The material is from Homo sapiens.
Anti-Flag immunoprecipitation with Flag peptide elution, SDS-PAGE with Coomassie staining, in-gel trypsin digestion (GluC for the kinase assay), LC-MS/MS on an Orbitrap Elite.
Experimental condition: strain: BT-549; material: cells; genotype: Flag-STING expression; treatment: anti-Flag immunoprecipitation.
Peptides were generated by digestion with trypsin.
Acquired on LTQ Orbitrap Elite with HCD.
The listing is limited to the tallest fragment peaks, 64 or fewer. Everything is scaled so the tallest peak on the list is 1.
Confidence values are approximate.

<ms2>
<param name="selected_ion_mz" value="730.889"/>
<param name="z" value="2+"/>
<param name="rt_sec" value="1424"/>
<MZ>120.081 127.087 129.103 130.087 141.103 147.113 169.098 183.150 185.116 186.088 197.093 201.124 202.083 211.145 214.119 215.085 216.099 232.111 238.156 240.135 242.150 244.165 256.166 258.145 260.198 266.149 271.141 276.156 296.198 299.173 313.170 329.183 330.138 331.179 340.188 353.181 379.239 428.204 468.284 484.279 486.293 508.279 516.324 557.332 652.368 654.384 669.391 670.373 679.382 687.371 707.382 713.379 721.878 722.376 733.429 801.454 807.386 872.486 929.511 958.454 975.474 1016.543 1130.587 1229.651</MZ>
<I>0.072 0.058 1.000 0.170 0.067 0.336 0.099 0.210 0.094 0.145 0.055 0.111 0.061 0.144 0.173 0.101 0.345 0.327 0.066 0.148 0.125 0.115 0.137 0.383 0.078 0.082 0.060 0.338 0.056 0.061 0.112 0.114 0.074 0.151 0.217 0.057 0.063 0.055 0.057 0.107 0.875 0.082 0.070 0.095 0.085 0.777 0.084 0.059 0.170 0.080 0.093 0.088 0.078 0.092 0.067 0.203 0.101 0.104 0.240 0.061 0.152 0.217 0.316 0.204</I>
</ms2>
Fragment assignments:
y(1) +K	147.113
y(2) +E	276.156
y(4) +PI	486.293
y(5) +A	557.332
y(6) +P	654.384
y(7) +F	801.454
y(8) +A	872.486
y(9) +G	929.511
y(10) +S	1016.543
y(11) +N	1130.587
y(12) +V	1229.651
y(13)++ +K	679.382
b(2) +CK	232.111
b(3) +V	331.179
b(8)	807.386
b(10) +PA	975.474
y(1)-H2O	129.103
y(1)-NH3	130.087
y(2)-H2O	258.145
y(4)-H2O	468.284
y(13)-H2O++	670.373
b(2)-NH3	215.085
b(3)-H2O	313.170
b(10)-NH3	958.454
prec-H2O++	721.878
prec-NH3++	722.376
internal PA-CO	141.103
internal PA	169.098
internal PI-CO	183.150
internal NS	202.083
internal PI	211.145
internal VN	214.119
internal SGA	216.099
internal PAP	266.149
internal PIE	340.188
internal PAPIE	508.279
imm F	120.081
Proposed peptides:
- CKVNSGAFPAPIEK, 99%
Elemental formula: C65H105N17O19S
Theoretical neutral mass: 1459.7493 Da
Matched intensity: 78%
Precursor neutral mass: 1459.763 Da